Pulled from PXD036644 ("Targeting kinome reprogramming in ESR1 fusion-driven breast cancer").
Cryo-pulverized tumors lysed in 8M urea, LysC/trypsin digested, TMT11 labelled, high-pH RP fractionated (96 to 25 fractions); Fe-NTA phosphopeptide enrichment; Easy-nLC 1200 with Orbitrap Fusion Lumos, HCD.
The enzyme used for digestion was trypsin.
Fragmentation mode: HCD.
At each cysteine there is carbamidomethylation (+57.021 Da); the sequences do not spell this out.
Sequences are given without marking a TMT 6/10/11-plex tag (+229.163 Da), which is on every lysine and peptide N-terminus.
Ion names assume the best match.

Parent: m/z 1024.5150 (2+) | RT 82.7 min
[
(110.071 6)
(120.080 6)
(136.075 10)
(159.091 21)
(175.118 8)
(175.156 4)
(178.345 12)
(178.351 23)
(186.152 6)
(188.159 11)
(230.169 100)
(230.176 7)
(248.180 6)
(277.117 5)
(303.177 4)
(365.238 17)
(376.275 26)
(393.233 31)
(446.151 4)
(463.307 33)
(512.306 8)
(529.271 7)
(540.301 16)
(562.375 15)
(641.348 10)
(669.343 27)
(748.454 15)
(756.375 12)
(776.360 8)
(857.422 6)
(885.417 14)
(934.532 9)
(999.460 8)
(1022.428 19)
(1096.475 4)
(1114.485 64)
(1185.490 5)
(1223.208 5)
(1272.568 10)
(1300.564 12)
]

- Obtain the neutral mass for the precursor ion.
  Neutral mass = 2 × (m/z − 1.00728) = 2047.015 Da.

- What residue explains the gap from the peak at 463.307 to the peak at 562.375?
  The gap comes to 99.068. The residue that fits is valine (V), residue mass 99.068.

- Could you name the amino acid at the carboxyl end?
  Lysine (K)

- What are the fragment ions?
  {"376.275": "y(1)", "463.307": "y(2)", "562.375": "y(3)", "748.454": "y(4)", "934.532": "y(5)", "393.233": "b(1)", "540.301": "b(2)", "669.343": "b(3)", "756.375": "b(4)", "885.417": "b(5)", "999.460": "b(6)", "1114.485": "b(7)", "1300.564": "b(8)", "1096.475": "b(7)-H2O", "365.238": "a(1)", "512.306": "a(2)", "641.348": "a(3)", "857.422": "a(5)", "1272.568": "a(8)", "277.117": "FE internal", "446.151": "SEND internal", "120.080": "imm(F)", "136.075": "imm(Y)", "159.091": "imm(W)", "230.169": "cleaved tag"}

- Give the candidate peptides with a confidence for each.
  YFESENDWWVSK (confidence 0.99)

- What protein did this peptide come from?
  Actin-related protein 2/3 complex subunit 1A (ARPC1A, Q92747, Homo sapiens), residues 124 to 135; the same sequence is also encoded elsewhere (other genes: 1).

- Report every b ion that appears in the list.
  b1, b2, b3, b4, b5, b6, b7 and b8.

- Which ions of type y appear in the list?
  y1, y2, y3, y4 and y5.

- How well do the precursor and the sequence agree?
  A theoretical m/z of 1024.5119 puts the error at +3.0 ppm.